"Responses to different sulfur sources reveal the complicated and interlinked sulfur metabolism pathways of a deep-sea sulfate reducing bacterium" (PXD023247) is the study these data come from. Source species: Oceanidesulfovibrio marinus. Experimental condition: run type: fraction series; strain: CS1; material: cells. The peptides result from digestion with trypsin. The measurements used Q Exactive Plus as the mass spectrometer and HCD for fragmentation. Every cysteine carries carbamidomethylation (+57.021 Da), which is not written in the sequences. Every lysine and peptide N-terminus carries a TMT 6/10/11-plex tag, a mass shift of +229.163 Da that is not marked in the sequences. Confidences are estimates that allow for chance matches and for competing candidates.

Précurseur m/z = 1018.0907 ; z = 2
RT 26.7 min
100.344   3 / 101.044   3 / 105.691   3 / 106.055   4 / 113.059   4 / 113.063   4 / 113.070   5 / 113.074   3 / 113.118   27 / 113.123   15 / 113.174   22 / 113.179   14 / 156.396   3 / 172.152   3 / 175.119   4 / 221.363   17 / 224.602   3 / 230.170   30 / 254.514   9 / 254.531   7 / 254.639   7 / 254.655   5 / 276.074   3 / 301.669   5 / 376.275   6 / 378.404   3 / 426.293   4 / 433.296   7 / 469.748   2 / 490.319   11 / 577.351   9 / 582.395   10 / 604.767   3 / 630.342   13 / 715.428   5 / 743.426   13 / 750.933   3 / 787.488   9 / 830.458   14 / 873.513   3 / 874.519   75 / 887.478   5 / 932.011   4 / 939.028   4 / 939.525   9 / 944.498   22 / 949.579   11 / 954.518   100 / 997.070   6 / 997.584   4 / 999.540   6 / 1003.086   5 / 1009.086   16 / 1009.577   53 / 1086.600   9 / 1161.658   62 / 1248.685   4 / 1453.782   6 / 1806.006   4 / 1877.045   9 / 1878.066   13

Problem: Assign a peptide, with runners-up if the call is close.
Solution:
#1 PVRPVGNPDSPLSGGK	high

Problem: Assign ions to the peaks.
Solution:
ion	m/z
y(1)	376.275
y(2)	433.296
y(3)	490.319
y(4)	577.351
y(6)	787.488
y(7)	874.519
y(9)	1086.600
y(13)	1453.782
b(2)	426.293
b(3)	582.395
b(7)	949.579
b(9)	1161.658
b(10)	1248.685
b(15)^2	830.458
p-18^2	1009.086
p-17^2	1009.577
intact tag	230.170

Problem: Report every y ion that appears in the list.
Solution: y1, y2, y3, y4, y6, y7, y9 and y13.